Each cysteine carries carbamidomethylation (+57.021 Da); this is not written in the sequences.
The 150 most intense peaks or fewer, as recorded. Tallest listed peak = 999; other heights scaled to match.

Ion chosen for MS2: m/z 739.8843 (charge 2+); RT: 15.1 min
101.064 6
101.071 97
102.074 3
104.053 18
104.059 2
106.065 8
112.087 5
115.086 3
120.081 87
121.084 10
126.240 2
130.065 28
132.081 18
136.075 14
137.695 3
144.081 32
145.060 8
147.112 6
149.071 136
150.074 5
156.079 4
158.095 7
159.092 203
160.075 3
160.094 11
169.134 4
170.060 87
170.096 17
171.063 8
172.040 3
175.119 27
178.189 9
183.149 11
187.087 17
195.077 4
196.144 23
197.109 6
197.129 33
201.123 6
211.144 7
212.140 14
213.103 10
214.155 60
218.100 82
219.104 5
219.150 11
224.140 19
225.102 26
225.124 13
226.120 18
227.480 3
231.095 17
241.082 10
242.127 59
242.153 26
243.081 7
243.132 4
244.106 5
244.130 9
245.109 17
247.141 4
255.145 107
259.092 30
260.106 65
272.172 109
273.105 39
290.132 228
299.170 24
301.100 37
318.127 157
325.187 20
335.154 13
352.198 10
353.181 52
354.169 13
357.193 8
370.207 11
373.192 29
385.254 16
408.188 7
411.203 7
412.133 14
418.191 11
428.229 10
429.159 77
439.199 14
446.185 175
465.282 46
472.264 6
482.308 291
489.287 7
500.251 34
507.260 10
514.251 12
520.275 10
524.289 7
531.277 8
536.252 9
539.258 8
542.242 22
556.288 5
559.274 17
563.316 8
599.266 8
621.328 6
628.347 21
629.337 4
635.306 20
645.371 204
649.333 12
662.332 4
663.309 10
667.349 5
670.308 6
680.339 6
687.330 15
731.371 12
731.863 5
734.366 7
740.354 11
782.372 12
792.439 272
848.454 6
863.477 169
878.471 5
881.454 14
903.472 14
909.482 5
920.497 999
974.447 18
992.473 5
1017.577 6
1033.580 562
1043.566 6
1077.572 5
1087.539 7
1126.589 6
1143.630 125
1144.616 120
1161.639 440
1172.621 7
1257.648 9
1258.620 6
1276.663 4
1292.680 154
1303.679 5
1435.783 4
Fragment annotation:
175.119 y1
272.172 y2
385.254 y3
482.308 y4
645.371 y5
792.439 y6
863.477 y7
920.497 y8
1033.580 y9
1161.639 y10
1292.680 y11
318.127 b2
446.185 b3
559.274 b4
687.330 b6
158.095 y1-NH3
255.145 y2-NH3
465.282 y4-NH3
628.347 y5-NH3
903.472 y8-NH3
1144.616 y10-NH3
429.159 b3-NH3
542.242 b4-NH3
599.266 b5-NH3
290.132 a2
418.191 a3
531.277 a4
731.371 precursor-NH3²⁺
183.149 int(PL-CO)
211.144 int(PL)
260.106 int(MQ)
299.170 int(QLG)
370.207 int(QLGA)
373.192 int(MQL)
439.199 int(GAFY)
101.071 immonium Q
104.053 immonium M
112.087 immonium R-NH3
120.081 immonium F
136.075 immonium Y
159.092 immonium W
102.074 immonium Q isotope
121.084 immonium F isotope
160.094 immonium W isotope
Proposed sequence: WMQLGAFYPLPR 99%
Share of listed intensity explained: 75%
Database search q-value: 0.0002
Neutral mass: 1477.754 Da
Order not shown by the fragments: none

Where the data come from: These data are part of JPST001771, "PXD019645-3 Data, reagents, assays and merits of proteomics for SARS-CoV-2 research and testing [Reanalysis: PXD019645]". Enzyme used for proteolysis: trypsin. MS/MS acquired on Orbitrap Fusion Lumos.